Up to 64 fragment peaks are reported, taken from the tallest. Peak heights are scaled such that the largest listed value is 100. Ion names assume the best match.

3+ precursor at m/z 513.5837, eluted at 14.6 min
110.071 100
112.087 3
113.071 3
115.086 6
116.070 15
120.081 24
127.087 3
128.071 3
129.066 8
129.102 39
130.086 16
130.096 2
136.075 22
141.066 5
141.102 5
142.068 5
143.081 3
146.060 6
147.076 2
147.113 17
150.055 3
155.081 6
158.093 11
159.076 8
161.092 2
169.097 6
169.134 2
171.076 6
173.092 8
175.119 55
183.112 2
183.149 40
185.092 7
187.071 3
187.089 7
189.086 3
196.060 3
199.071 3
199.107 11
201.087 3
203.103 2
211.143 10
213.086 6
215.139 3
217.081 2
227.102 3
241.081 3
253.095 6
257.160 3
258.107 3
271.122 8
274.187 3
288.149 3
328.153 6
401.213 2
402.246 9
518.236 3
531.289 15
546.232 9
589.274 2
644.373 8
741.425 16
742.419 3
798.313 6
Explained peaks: 110.071: imm H, 112.087: imm R-NH3, 158.093: y1-NH3, 175.119: y1, 183.149: int PI-CO, 185.092: int DP-CO, 211.143: int PI, 213.086: int DP, 253.095: int HD, 257.160: y2-NH3, 258.107: int EQ, 271.122: b2-NH3, 274.187: y2, 288.149: b2, 402.246: y3, 518.236: a4, 531.289: y4, 546.232: b4, 644.373: y5, 741.425: y6, 798.313: b6
ID: MREEHDPIEQVR
Confidence: 99%
Runners-up: none
Chemical formula: C63H103N21O22S
Calculated mass: 1537.7307 Da
Share of listed intensity explained: 53%
Bond coverage: 8 of 11
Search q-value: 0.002
Order not fixed by the main ion series: M1-R2, H5-D6

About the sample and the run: Recorded for this sample: organism: bioreactor microbial community (Methylocystis, Pseudoxanthomonas, Meiothermus); treatment: methane with selenate as electron acceptor. The protease here was trypsin. Precursors were fragmented using HCD; instrument: Q Exactive Plus.